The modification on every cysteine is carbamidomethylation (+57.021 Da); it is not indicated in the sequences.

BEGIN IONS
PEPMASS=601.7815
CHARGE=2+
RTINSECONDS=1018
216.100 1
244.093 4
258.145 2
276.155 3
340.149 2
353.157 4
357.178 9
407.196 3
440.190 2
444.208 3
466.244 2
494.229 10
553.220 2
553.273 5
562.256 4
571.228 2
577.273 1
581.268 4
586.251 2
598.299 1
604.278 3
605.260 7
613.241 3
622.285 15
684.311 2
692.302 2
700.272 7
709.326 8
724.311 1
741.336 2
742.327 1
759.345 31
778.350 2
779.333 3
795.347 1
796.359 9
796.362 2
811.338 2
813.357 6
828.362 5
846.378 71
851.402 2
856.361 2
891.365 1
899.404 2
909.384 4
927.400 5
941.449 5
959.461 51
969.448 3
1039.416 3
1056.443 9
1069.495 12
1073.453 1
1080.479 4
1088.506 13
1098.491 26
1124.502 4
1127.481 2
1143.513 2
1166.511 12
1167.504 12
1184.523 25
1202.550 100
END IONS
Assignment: NELSHQSMEK
Assignment confidence: confident
Not ruled out: none
Modified residues: none; Molecular formula: C48H79N15O19S; Share of listed intensity explained: 73%; Bonds covered: 9 of 9; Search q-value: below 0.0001; Precursor neutral mass: 1201.548 Da; Residues whose order the peaks leave open: none
Labelled peaks: a2 (216.100); b2 (244.093); y2-H2O (258.145); y2 (276.155); b3-NH3 (340.149); int SHQ (353.157); b3 (357.178); y3 (407.196); int SHQS (440.190); b4 (444.208); int LSHQ (466.244); y4 (494.229); a5 (553.273); b5 (581.268); y5-H2O (604.278); y5-NH3 (605.260); y5 (622.285); b6-NH3 (692.302); b6 (709.326); y6-H2O (741.336); y6 (759.345); b7-H2O (778.350); b7-NH3 (779.333); b7 (796.359); y7-H2O (828.362); y7 (846.378); a8 (899.404); b8-H2O (909.384); b8 (927.400); y8-H2O (941.449); y8 (959.461); b9-NH3 (1039.416); b9 (1056.443); y9 (1088.506); p (1202.550)

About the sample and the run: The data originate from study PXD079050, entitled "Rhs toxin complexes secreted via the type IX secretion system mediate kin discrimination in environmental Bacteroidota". The sample comes from Chryseobacterium nematophagum. Recorded for this sample: material: culture supernatant (secreted proteins); time: overnight culture; extract: TCA precipitation. Proteins were proteolysed with trypsin. MS/MS acquired on timsTOF HT.